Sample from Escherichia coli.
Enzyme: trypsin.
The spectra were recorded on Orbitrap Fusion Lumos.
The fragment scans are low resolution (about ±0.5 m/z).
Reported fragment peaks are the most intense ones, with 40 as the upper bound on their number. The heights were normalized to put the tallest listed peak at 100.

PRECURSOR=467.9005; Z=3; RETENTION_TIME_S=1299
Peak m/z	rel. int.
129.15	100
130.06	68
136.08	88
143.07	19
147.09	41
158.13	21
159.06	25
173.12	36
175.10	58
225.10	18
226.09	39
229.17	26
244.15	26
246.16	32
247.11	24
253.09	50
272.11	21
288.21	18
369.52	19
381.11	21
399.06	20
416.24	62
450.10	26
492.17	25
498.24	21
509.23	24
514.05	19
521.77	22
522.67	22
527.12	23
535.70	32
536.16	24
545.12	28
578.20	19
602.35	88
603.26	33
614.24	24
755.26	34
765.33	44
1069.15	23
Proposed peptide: HDKQQYGEGLAR
Confidence: 0.99
Close rivals: n/a
Explained intensity: 45% | Backbone bonds with an ion: 8 of 11 | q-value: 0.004 | Neutral mass: 1400.680 Da | Order taken from the database: H1-D2, G7-E8, G9-L10
Labelled peaks: 175.10 = y1 +R, 246.16 = y2 +A, 416.24 = y4 +GL, 602.35 = y6 +GE, 765.33 = y7 +Y, 253.09 = b2 +HD, 381.11 = b3 +K, 509.23 = b4 +Q, 614.24 = b11(2+), 158.13 = y1-NH3, 229.17 = y2-NH3, 492.17 = b4-NH3, 225.10 = a2, 136.08 = Y immonium, 603.26 = y6 13C